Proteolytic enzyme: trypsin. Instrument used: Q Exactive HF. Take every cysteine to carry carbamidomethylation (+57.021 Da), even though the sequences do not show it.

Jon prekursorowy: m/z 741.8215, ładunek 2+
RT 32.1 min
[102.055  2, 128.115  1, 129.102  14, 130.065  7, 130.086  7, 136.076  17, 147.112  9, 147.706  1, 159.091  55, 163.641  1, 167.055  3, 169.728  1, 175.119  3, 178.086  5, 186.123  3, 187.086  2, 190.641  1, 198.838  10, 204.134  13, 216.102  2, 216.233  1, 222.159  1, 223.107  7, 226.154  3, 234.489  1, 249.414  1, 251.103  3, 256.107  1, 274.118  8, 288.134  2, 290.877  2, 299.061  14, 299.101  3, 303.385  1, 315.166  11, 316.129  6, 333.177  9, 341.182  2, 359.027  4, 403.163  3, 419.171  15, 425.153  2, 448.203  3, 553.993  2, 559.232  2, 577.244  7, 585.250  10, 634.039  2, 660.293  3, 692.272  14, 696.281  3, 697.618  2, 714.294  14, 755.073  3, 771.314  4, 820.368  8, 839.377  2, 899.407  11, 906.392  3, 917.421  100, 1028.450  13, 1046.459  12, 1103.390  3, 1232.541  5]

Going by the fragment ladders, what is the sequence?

The neutral mass is 1481.628 Da for the 2+ precursor at m/z 741.8215.

y series, read from the C-terminus, starting from water plus a proton (19.018):
y1 147.112: +128.094 = K
y2 204.134: +57.022 = G
y3 333.177: +129.043 = E
y4 448.203: +115.026 = D
y5 577.244: +129.041 = E
y6 692.272: +115.028 = D
y7 820.368: +128.096 = K
y8 917.421: +97.053 = P
y9 1046.459: +129.038 = E
y10 1232.541: +186.082 = W
From the end of the y ladder to the whole peptide (MH+): 250.09 = a gap that fits S + Y (order open)

b series from the N-terminal end, starting value H+ (1.007):
b2 251.103: +250.096 = a gap that fits S + Y (order open)
b? 906.392: +655.289 = an unresolved gap

What the steps support is (250.096 Da)WEPKDEDEGK; they leave the rest open.

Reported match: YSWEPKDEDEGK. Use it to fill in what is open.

250.096 = YS (calculated 250.095)
The whole peptide comes to 1481.631 Da, against 1481.628 measured.

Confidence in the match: 0.99
Fragment ions:
y1: 147.112
y2: 204.134
y3: 333.177
y4: 448.203
y5: 577.244
y6: 692.272
y7: 820.368
y8: 917.421
y9: 1046.459
y10: 1232.541
y11²⁺: 660.293
b2: 251.103
b7: 906.392
y1-H2O: 129.102
y1-NH3: 130.086
y2-H2O: 186.123
y3-H2O: 315.166
y5-H2O: 559.232
y8-H2O: 899.407
y9-H2O: 1028.450
b3-H2O: 419.171
a2: 223.107
internal-PK: 226.154
internal-SW-H2O: 256.107
internal-SW: 274.118
internal-WE-CO: 288.134
internal-WE: 316.129
internal-PKD: 341.182
internal-SWE: 403.163
internal-PKDED: 585.250
internal-PKDEDE: 714.294
E immonium: 102.055
Y immonium: 136.076
W immonium: 159.091